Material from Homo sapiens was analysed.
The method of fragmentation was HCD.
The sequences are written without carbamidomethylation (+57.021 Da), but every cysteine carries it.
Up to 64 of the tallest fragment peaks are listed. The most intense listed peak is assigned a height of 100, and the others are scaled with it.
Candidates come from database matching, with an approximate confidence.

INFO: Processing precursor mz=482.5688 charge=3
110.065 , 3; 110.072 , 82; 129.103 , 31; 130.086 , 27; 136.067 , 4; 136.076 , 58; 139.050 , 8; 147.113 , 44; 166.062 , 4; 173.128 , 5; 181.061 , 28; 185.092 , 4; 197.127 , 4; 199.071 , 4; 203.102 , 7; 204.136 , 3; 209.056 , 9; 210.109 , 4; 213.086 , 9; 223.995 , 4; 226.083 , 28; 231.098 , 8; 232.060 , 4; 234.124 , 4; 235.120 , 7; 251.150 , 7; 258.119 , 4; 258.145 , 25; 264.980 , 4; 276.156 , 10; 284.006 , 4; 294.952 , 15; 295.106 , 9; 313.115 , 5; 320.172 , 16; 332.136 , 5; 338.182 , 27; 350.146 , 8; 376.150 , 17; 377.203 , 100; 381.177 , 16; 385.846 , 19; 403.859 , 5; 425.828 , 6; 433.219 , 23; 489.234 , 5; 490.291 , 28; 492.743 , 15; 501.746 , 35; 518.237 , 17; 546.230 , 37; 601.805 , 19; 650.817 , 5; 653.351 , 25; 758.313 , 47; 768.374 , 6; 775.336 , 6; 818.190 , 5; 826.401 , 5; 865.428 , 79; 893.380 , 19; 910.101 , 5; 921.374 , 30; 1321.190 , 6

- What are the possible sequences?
  #1 ENSLHPDYITEK, near certain

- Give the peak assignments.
  377.203 -> y3, 110.072 -> imm. H, 865.428 -> y7, 136.076 -> imm. Y, 147.113 -> y1, 501.746 -> y8^2, 129.103 -> y1-18, 490.291 -> y4, 226.083 -> b2-18, 338.182 -> int SLH, 130.086 -> y1-17, 653.351 -> y5, 258.145 -> y2-18, 433.219 -> y7^2, 601.805 -> y10^2, 376.150 -> int PDY, 320.172 -> int SLH-18, 492.743 -> y8-18^2, 276.156 -> y2, 213.086 -> int PD, 231.098 -> int TE, 350.146 -> int HPD, 203.102 -> int TE-28, 235.120 -> int HP, 251.150 -> int LH, 768.374 -> y6, 775.336 -> b7-18, 489.234 -> int PDYI, 313.115 -> b3-18, 185.092 -> int PD-28

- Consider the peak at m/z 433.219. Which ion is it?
  m/z 433.219 is assigned as y7^2, that is, the last 7 residues (PDYITEK), charge 2+.

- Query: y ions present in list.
  y1, y2, y3, y4, y5, y6, y7, y8 and y10.

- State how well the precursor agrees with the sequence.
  +0.8 ppm, based on a calculated m/z of 482.5684.

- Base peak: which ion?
  That's y3 at m/z 377.203, in other words the last 3 residues (TEK), charge 1+.